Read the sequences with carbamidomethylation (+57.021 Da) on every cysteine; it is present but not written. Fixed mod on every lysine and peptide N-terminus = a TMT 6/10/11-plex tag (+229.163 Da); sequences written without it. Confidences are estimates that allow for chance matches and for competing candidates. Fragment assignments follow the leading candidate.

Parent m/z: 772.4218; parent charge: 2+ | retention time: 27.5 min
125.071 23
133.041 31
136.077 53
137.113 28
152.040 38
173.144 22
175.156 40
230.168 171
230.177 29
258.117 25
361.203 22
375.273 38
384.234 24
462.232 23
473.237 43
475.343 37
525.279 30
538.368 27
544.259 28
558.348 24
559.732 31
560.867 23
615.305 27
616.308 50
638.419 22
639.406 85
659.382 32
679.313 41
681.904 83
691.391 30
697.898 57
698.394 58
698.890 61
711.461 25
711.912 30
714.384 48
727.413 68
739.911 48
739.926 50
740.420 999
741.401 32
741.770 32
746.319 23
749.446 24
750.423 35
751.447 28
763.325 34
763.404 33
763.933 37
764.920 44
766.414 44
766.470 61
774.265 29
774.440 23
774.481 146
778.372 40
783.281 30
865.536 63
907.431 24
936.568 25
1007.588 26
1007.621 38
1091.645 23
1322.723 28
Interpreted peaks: [(475.34, "y2 +VK"), (638.42, "y3 +Y"), (766.47, "y4 +Q"), (865.54, "y5 +V"), (936.57, "y6 +A"), (1007.62, "y7 +A"), (679.31, "b4"), (778.37, "b5 +V"), (749.45, "y4-NH3"), (473.24, "b2-CH4SO"), (714.38, "b5-CH4SO"), (763.40, "p-H2O++"), (136.08, "Y immonium")]
Best candidate: CM[Oxidation]AAVQYVK
P(correct): 85%
PTMs: oxidation on M2
Elemental formula: C62[13C]8H116N14[15N]2O18S2
Error: -0.9 ppm
Matched intensity: 15%
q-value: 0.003
Precursor neutral mass: 1542.829 Da
Termini: one end was not made by the enzyme
Residues the ladder does not order: C1-M2, V8-K9

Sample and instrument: Conditions of this sample: organism: Haematococcus pluvialis; material: extracellular vesicles from culture medium; treatment: high light (350 µmol/m2/s) and sodium acetate (45 mM) stress; extract: exosome protein extraction kit, tryptic peptides; method: TMT labelling, HPLC fractionation, LC-MS/MS. Digest: trypsin.